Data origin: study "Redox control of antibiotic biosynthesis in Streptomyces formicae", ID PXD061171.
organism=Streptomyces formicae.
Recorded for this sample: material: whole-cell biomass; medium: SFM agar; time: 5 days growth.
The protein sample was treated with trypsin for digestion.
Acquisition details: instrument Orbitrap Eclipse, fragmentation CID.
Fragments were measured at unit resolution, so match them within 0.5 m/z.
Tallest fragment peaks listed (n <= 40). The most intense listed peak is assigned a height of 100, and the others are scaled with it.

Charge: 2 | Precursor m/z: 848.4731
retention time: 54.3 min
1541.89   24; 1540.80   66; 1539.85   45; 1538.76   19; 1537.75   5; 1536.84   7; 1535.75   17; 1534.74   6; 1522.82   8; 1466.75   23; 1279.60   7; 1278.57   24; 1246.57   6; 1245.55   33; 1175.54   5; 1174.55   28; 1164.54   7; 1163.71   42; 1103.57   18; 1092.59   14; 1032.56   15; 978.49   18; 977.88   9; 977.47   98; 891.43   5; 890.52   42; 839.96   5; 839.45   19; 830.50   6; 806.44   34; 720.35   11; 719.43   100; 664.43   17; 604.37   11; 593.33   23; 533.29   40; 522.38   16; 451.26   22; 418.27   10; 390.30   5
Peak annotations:
| m/z | ion |
|---|---|
| 390.30 | a1+ |
| 418.27 | b1+ |
| 451.26 | y1+ |
| 522.38 | y2+ |
| 533.29 | b2+ |
| 593.33 | y3+ |
| 604.37 | b3+ |
| 664.43 | y4+ |
| 719.43 | b4+ |
| 720.35 | b4+ iso1 |
| 806.44 | b5+ |
| 839.45 | p-H2O++ |
| 890.52 | y6+ |
| 891.43 | y6+ iso1 |
| 977.47 | y7+ |
| 1032.56 | b7+ |
| 1092.59 | y8+ |
| 1103.57 | b8+ |
| 1163.71 | y9+ |
| 1164.54 | y9+ iso1 |
| 1174.55 | b9+ |
| 1175.54 | b9+ iso1 |
| 1245.55 | b10+ |
| 1246.57 | b10+ iso1 |
| 1278.57 | y10+ |
| 1279.60 | y10+ iso1 |
Ranked matches:
  [+304.2071]-LDADSPEAAAK[+304.2071] [0.99]
PTMs: a TMTpro tag on the N-terminus and a TMTpro tag on K11
Calculated monoisotopic mass: 1694.9336 Da
Precursor mass error: -1.2 ppm
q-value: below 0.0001
Protein: DUF2510 domain-containing protein (KY5_7023c, A0A291QK07)
Precursor neutral mass: 1694.932 Da
Residues the ladder does not order: P6-E7